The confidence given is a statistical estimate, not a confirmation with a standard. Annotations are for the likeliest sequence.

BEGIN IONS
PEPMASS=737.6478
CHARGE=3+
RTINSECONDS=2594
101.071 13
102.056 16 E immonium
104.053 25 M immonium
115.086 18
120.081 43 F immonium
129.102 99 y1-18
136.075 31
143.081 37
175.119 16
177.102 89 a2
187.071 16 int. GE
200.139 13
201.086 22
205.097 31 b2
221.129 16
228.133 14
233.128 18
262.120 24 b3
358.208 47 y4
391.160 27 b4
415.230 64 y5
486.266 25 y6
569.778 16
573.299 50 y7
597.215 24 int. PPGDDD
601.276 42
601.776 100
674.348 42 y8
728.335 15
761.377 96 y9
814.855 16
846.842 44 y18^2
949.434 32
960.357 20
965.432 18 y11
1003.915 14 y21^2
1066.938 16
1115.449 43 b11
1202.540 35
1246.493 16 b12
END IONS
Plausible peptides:
1. GFGEKPPGDDDMGM(+15.99)STSAGPGGK | 80%
2. GFGEKPPGDDDM(+15.99)GMSTSAGPGGK | 20%
Protein: Eukaryotic translation initiation factor 3 subunit G (AXG93_2789s1210, A0A176W9G2)
Position in protein: 156-178
Species: Marchantia polymorpha
Observed mass: 2209.922 Da

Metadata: Species of origin: Marchantia polymorpha. enzyme=trypsin. Recorded with HCD fragmentation (instrument: Q Exactive Plus).